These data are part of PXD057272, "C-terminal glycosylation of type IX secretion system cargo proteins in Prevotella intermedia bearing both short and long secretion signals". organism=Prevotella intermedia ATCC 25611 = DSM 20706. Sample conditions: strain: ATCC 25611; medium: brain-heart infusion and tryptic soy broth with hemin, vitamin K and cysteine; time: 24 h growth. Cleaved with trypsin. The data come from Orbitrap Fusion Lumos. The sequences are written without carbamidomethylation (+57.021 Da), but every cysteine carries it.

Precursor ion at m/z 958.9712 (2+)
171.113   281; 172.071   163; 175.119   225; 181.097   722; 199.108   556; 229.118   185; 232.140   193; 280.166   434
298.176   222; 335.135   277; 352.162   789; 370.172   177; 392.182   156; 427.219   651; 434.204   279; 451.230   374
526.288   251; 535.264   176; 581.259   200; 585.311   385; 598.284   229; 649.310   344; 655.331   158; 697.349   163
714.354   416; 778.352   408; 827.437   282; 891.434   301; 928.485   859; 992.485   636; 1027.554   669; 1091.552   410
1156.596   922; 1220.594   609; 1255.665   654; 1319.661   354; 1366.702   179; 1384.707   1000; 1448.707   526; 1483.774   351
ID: GNPTVEVEVTLENGVM[Oxidation]GR [99%]
Error: -1.6 ppm
Species: Prevotella intermedia
Order not fixed by the main ion series: G1-N2, P3-T4, G14-M16
Assigned peaks:
mz,ion
1384.707,y13-CH4SO
1156.596,y11-CH4SO
928.485,y9-CH4SO
352.162,b4-H2O
1027.554,y10-CH4SO
1255.665,y12-CH4SO
427.219,int. PTVE
992.485,y9
1220.594,y11
1448.707,y13
280.166,int. PTV-H2O
714.354,y7-CH4SO
1091.552,y10
778.352,y7
585.311,y6-CH4SO
451.230,b5-H2O
1319.661,y12
1483.774,y14-CH4SO
649.310,y6
891.434,y8
827.437,y8-CH4SO
526.288,int. PTVEV
598.284,b6
175.119,y1
298.176,int. PTV
581.259,b6-NH3
232.140,y2
370.172,b4
535.264,y5
172.071,b2
697.349,b7
655.331,int. PTVEVE